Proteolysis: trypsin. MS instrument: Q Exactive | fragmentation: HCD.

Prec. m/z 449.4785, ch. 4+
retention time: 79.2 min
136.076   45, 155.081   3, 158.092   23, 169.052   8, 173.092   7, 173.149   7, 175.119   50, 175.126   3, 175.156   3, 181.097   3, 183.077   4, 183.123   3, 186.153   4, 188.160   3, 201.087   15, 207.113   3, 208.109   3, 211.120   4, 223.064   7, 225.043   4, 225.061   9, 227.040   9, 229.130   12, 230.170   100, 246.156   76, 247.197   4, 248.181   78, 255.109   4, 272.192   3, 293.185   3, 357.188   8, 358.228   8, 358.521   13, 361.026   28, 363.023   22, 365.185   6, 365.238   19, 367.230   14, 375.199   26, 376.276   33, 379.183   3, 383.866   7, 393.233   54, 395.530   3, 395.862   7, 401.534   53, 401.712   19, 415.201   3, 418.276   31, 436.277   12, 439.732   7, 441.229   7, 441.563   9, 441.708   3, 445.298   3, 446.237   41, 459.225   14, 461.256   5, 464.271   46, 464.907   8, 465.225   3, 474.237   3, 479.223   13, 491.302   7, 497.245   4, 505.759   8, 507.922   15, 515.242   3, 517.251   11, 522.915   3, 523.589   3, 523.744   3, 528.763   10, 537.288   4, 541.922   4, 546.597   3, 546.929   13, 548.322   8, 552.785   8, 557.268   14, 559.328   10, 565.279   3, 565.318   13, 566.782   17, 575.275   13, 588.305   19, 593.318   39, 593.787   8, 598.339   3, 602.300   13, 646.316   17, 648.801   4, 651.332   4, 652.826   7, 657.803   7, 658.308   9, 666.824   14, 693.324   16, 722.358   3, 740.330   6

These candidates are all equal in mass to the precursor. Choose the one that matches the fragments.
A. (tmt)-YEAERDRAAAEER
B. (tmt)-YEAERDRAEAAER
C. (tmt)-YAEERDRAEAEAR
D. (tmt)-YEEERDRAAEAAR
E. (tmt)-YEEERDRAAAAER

(C)
Matches among the b and y ions: 13 for A, 16 for B, 19 for C, 6 for D and 6 for E.

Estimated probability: 99%
Peak assignments: 175.12 (y1), 246.16 (y2), 375.20 (y3), 446.24 (y4), 575.28 (y5), 646.32 (y6), 401.71 (y7²⁺), 459.23 (y8²⁺), 358.52 (y9³⁺), 401.53 (y10³⁺), 393.23 (b1), 464.27 (b2), 593.32 (b3), 722.36 (b4), 439.73 (b5²⁺), 497.25 (b6²⁺), 383.87 (b7³⁺), 474.24 (b10³⁺), 517.25 (b11³⁺), 158.09 (y1-NH3), 229.13 (y2-NH3), 357.19 (y3-H2O), 557.27 (y5-H2O), 528.76 (y9-NH3²⁺), 657.80 (y11-NH3²⁺), 693.32 (y12-NH3²⁺), 566.78 (b7-NH3²⁺), 602.30 (b8-NH3²⁺), 666.82 (b9-NH3²⁺), 365.24 (a1), 436.28 (a2), 565.32 (a3), 173.09 (internal AE-CO), 183.08 (internal AE-H2O), 201.09 (internal AE), 136.08 (imm. Y), 230.17 (cleaved tag), 658.31 (y11-NH3²⁺ isotope)